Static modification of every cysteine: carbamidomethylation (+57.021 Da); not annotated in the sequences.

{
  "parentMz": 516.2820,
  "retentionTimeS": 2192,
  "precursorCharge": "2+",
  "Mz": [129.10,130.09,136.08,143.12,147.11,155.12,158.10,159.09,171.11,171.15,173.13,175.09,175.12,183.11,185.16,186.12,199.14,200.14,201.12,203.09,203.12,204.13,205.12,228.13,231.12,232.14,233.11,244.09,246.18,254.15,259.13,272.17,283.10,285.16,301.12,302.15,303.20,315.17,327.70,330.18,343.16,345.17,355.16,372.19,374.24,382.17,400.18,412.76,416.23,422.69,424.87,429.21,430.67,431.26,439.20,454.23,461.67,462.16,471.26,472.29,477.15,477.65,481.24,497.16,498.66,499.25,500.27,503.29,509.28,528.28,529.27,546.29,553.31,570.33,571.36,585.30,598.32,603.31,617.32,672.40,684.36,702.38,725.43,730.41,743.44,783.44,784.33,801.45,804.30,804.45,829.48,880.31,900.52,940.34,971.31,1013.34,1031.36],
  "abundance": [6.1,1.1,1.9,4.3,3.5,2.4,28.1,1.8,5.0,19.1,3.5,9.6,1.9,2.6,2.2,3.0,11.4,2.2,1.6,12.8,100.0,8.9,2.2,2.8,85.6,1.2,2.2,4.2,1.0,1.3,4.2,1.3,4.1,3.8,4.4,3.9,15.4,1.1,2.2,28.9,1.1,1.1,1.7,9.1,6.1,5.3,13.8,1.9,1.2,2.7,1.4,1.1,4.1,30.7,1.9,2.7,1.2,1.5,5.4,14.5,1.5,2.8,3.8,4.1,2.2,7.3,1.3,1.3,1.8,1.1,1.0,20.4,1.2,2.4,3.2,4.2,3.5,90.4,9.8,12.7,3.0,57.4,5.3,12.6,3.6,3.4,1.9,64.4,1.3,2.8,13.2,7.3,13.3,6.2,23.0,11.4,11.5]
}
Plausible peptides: {"MAVLNEQVK": 0.90}
Molecular formula: C44H78N12O14S; Theoretical neutral mass: 1030.5481 Da; Precursor error: +1.3 ppm; Share of listed intensity explained: 10%; Backbone bonds with an ion: 8 of 8; Protein: Nuclear autoantigenic sperm protein (NASP, P49321); Taxon: Homo sapiens; Order not shown by the fragments: none
Matched peaks: {"147.11": "y1", "246.18": "y2", "374.24": "y3", "503.29": "y4", "617.32": "y5", "730.41": "y6", "829.48": "y7", "900.52": "y8", "203.09": "b2", "302.15": "b3", "129.10": "y1-H2O", "130.09": "y1-NH3", "175.09": "a2"}

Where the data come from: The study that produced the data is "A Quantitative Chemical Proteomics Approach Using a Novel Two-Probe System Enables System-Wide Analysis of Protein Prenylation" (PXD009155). The study's record names Homo sapiens and Mus musculus. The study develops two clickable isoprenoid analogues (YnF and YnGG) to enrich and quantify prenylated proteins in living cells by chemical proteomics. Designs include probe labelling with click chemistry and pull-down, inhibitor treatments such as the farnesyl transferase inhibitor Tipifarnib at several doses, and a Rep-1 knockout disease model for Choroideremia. Proteolysis was carried out with trypsin. Instrument used: Q Exactive.